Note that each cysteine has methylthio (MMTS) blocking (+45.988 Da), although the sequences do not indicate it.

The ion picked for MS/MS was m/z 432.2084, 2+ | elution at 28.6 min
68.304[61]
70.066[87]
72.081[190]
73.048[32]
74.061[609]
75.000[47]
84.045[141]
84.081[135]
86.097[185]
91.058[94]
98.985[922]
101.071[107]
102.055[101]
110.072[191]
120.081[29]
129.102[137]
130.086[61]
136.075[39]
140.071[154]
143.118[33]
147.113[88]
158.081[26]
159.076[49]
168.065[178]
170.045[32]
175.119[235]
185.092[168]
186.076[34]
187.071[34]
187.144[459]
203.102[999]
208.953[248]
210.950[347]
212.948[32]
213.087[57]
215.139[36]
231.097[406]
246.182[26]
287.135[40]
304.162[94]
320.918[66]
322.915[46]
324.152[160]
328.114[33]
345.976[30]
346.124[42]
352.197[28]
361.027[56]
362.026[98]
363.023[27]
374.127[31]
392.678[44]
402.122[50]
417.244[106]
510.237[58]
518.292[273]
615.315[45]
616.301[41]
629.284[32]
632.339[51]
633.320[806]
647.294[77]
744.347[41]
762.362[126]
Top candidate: TEN(+0.98)TLER
Conf.: almost certain
Calculated monoisotopic mass: 862.4032 Da
Bond coverage: 6 of 6
Protein's organism: Homo sapiens
Neutral mass: 862.402 Da
Peak assignments:
m/z 203.102: a_2
m/z 633.320: y_5
m/z 74.061: a_1
m/z 187.144: int. TL-28
m/z 231.097: b_2
m/z 518.292: y_4
m/z 175.119: y_1
m/z 86.097: Imm-L/I
m/z 84.045: Imm-E-18
m/z 762.362: y_6
m/z 417.244: y_3
m/z 102.055: Imm-E
m/z 304.162: y_2
m/z 213.087: b_2-18
m/z 615.315: y_5-18
m/z 346.124: b_3
m/z 744.347: y_6-18
m/z 287.135: y_2-17
m/z 215.139: int. TL
m/z 328.114: b_3-18

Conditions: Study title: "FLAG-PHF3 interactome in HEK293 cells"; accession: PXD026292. Species sampled: Homo sapiens. Sample conditions: strain: HEK293T; material: cells (anti-FLAG immunoprecipitate); time: 48 h after transfection. The protease here was trypsin. These are HCD spectra acquired on Q Exactive.